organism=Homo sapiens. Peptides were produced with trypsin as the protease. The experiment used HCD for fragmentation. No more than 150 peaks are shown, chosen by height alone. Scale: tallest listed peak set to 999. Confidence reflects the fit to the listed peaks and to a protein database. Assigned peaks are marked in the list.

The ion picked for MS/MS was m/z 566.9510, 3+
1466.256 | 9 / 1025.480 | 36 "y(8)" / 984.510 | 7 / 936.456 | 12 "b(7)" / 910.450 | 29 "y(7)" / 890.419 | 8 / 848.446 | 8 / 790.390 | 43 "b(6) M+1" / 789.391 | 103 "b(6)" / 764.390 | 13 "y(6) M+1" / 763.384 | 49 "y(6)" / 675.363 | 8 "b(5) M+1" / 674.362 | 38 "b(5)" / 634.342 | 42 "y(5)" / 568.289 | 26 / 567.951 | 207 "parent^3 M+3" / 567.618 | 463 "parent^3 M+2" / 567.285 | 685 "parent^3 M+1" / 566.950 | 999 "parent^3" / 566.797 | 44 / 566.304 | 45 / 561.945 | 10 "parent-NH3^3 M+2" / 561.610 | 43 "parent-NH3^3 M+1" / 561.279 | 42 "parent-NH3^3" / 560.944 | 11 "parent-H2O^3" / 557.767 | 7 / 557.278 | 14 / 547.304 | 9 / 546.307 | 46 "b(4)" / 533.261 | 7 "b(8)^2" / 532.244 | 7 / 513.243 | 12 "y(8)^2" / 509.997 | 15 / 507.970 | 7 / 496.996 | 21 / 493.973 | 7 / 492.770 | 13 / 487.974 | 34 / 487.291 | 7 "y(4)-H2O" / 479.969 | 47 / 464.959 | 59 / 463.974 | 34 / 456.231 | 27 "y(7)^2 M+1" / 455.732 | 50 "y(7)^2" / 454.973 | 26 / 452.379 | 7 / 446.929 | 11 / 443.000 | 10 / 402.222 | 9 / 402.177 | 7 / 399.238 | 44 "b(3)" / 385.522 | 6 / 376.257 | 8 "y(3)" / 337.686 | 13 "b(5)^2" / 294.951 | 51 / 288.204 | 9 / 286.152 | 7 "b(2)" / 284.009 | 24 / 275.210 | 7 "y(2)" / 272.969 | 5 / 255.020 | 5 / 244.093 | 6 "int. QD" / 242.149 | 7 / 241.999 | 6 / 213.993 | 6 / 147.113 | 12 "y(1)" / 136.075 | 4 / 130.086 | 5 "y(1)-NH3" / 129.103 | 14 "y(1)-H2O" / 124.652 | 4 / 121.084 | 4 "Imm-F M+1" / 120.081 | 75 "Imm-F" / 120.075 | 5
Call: REIFQDFQ[+0.9840]EETKK [99%]
PTMs: deamidation on Q8; Monoisotopic mass: 1697.8261 Da; Cleavages seen: 10 of 12; Species: Homo sapiens; Observed mass: 1697.831 Da; Order taken from the database: R1-E2